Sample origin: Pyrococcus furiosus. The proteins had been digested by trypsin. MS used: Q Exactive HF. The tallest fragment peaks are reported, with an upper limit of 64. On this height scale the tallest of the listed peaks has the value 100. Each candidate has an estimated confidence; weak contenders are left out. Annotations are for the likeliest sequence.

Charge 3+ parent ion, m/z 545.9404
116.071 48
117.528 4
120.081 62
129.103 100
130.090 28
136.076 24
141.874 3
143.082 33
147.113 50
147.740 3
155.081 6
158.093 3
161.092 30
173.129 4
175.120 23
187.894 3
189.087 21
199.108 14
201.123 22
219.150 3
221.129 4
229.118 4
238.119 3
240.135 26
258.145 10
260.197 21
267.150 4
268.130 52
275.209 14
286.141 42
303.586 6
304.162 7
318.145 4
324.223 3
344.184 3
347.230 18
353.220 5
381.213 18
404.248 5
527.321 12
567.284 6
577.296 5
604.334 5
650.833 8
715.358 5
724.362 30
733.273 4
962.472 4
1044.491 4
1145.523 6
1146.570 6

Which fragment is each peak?
129.103,y1-18
120.081,immonium F
147.113,y1
161.092,a2
724.362,y11^2
136.076,immonium Y
189.087,b2
275.209,y2
258.145,y4-18^2
650.833,y10^2
604.334,y5
577.296,y9^2
404.248,y3
715.358,y6-18
318.145,b3-18
267.150,y4^2

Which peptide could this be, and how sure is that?
STFFRTYEAEEKK
Confidence: 99%

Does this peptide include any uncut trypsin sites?
The missed-cleavage count is 2, with no cut after R5 and K12.